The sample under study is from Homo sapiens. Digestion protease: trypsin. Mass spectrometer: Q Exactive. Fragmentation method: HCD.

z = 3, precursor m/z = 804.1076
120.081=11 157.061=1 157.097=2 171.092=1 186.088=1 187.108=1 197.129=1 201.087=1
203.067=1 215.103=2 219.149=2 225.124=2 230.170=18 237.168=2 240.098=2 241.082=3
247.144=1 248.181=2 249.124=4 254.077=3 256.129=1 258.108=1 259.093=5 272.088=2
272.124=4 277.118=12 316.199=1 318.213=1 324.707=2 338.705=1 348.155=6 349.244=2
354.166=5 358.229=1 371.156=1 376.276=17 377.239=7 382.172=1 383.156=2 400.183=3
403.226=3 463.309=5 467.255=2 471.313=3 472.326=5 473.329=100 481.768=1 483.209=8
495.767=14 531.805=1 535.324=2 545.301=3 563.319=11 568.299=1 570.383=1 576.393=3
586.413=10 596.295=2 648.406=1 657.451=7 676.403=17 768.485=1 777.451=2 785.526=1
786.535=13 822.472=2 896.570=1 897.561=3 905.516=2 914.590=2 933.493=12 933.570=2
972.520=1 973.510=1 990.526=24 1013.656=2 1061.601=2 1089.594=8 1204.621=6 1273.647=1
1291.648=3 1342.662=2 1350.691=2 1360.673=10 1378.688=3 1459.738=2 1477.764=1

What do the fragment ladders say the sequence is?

Precursor m/z 804.1076 at 3+ works out to 2409.301 Da neutral mass.

The y-ion series, read from the C-terminus, with a start of 19.018 (water plus a proton):
y1 376.276: +357.258 = K(+229.16)
y2 473.329: +97.053 = P
y3 586.413: +113.084 = L/I
y4 657.451: +71.038 = A
y6 933.570: +276.119 = a gap that may be E + F (this step gives no order)
Interval from the last y ion to the full peptide (MH+): 1476.74 = residues not identified by this step

The b series goes from the N-terminus, and its starting value is a proton (1.007):
b1 377.239: +376.232 = F with the terminal +229.16
b2 563.319: +186.080 = W
b3 676.403: +113.084 = L/I
b 990.526: +314.123 = a gap that may be Q + W (this step gives no order)
b 1089.594: +99.068 = V
b 1204.621: +115.027 = D
b 1291.648: +87.027 = S
b 1378.688: +87.040 = S
b 1477.764: +99.076 = V

That gives (tmt)-FWL[314.123]VDSSV[276.119]ALPK(tmt); these steps do not settle the rest. Any L could be I.

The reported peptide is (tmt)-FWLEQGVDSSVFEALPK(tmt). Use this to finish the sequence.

EQG accounts for the 314.123 gap (calc. 314.123).
FE accounts for the 276.119 gap (calc. 276.111).
Total: 2409.299 Da calculated, 2409.301 Da from the precursor.

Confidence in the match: secure
Annotation:
473.33 → y2
990.53 → b6
230.17 → intact tag
676.40 → b3
376.28 → y1
277.12 → int(FE)
120.08 → imm. F
563.32 → b2
1360.67 → b10-H2O
586.41 → y3
1089.59 → b7
657.45 → y4
377.24 → b1
1204.62 → b8
348.16 → int(FEA)
249.12 → int(FE-CO)
272.12 → int(GVD)
1378.69 → b10
400.18 → int(QGVD)
1291.65 → b9
1459.74 → b11-H2O
157.10 → int(GV)
240.10 → int(EQ-H2O)
219.15 → int(VF-CO)
535.32 → a2
237.17 → y2^2+
1350.69 → a10
215.10 → int(VD)
349.24 → a1
1061.60 → a7
933.57 → y6
1273.65 → b9-H2O
203.07 → int(DS)
247.14 → int(VF)
648.41 → a3
201.09 → int(EA)
972.52 → b6-H2O
258.11 → int(EQ)
187.11 → int(SV)
186.09 → int(QG)
1477.76 → b11
768.49 → y5-H2O